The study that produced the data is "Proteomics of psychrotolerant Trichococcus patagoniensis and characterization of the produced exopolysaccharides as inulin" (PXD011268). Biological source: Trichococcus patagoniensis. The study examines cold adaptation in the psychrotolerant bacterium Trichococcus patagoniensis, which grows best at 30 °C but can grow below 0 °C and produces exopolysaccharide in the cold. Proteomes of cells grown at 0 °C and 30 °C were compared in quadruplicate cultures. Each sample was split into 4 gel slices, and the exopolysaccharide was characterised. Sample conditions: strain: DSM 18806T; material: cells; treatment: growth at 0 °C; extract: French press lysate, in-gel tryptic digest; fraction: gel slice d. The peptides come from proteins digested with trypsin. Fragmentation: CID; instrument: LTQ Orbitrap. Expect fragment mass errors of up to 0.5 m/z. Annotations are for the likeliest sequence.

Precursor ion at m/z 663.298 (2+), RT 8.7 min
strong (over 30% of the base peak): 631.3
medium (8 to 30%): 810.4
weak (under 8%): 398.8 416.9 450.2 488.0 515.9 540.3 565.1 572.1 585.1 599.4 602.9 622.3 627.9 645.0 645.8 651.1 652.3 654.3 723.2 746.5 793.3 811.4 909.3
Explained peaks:
- 450.2: y3 +M(ox)KR
- 565.1: y4 +D
- 652.3: y5 +S
- 723.2: y6 +A
- 810.4: y7 +S
- 909.3: y8 +V
- 416.9: b4
- 515.9: b5 +V
- 488.0: a5
- 654.3: precursor-H2O++
- 811.4: y7 isotope
Best hit: (pyro)-QASM(ox)VSASDM(ox)KR (confidence 0.99)
Modified residues: cyclisation to pyroglutamate on the N-terminus, oxidation on M4 and oxidation on M10 | Calculated monoisotopic mass: 1324.5751 Da | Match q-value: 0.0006 | From protein: Large ribosomal subunit protein bL35 (rpmI, A0A2T5IR04) | Taxon: Trichococcus patagoniensis | Measured neutral mass: 1324.581 Da